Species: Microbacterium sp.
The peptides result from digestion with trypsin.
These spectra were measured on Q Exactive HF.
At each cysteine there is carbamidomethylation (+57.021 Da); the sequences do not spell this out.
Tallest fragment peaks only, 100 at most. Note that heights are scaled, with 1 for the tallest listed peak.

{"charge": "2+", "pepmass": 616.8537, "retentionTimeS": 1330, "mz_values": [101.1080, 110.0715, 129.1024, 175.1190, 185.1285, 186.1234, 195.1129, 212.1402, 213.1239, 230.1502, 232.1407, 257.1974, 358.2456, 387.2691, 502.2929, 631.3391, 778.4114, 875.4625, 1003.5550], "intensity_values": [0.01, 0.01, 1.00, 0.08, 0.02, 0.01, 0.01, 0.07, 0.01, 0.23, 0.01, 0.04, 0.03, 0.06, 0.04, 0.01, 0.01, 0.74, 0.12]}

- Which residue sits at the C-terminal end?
  R (arginine).

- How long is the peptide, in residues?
  Number of residues: 10.

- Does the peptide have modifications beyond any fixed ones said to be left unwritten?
  No, none.

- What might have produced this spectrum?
  TKKPFEDVIR - firm, 99%

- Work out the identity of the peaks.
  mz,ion
175.1190,y1
387.2691,y3
502.2929,y4
631.3391,y5
778.4114,y6
875.4625,y7
1003.5550,y8
230.1502,b2
358.2456,b3
212.1402,b2-H2O
213.1239,b2-NH3
257.1974,int KK
101.1080,Imm-K